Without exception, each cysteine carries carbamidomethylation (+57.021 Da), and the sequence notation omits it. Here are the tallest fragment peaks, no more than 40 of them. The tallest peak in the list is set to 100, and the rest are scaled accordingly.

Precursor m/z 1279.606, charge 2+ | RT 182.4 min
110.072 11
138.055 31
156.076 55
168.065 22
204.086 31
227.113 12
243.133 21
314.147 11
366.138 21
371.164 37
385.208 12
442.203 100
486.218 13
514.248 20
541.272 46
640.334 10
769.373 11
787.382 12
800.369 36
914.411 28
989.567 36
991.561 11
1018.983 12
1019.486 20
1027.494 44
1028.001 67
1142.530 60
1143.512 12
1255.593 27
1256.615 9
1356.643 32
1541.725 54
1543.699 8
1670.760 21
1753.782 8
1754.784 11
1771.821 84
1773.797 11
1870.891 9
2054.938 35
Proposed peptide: IESSSPSVTEGQTLDLNCVVAGSAH
Chance of being right: 0.99
Could also be: -
Modifications: only the fixed ones | Elemental formula: C105H172N30O42S | Calculated monoisotopic mass: 2557.1966 Da | From protein: Basement membrane-specific heparan sulfate proteoglycan core protein (HSPG2, P98160) | Position in protein: 2055-2079 | Neutral mass: 2557.197 Da
Annotated peaks: 110.072: Imm-H, 156.076: y1, 227.113: y2, 243.133: b2, 314.147: y3, 371.164: y4, 385.208: internal PSVT, 442.203: y5, 486.218: b5-H2O, 514.248: internal PSVTE, 541.272: y6, 640.334: y7, 769.373: b8-H2O, 787.382: b8, 800.369: y8, 914.411: y9, 1018.983: y20-H2O^2, 1019.486: y20-NH3^2, 1027.494: y10, 1028.001: y20^2, 1142.530: y11, 1255.593: y12, 1356.643: y13, 1541.725: y15, 1670.760: y16, 1754.784: y17-NH3, 1771.821: y17, 1870.891: y18

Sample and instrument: Sample from Homo sapiens. Sample details: fraction: 04. Peptides were fragmented with HCD.